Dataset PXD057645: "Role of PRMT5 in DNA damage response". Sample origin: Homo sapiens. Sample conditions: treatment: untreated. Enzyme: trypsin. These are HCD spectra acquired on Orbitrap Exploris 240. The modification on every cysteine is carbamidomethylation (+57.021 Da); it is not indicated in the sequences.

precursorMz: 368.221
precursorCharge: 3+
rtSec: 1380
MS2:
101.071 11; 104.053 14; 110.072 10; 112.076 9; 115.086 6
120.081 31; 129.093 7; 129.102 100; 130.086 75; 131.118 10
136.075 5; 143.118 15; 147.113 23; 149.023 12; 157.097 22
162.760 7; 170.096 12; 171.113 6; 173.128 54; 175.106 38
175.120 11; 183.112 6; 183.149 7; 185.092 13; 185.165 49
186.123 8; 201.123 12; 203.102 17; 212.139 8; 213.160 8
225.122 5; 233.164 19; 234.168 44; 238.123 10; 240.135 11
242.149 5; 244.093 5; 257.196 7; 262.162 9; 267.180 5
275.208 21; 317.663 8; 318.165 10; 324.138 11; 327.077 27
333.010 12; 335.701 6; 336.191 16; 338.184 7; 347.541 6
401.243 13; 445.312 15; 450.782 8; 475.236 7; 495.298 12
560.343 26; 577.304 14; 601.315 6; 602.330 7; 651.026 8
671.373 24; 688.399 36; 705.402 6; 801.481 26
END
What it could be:
* TTVIQDGIKK | secure, 99%
Modifications: none
Molecular formula: C48H87N13O16
Calculated monoisotopic mass: 1101.6394 Da
From protein: General transcription factor 3C polypeptide 1 (GTF3C1, Q12789)
Position in protein: 677-686
Observed mass: 1101.641 Da
Assignments:
147.113  y1
275.208  y2
445.312  y4
560.343  y5
688.399  y6
801.481  y7
401.243  y7++
450.782  y8++
203.102  b2
129.102  y1-H2O
130.086  y1-NH3
257.196  y2-H2O
671.373  y6-NH3
335.701  y6-H2O++
336.191  y6-NH3++
185.092  b2-H2O
175.106  a2
101.071  Imm-Q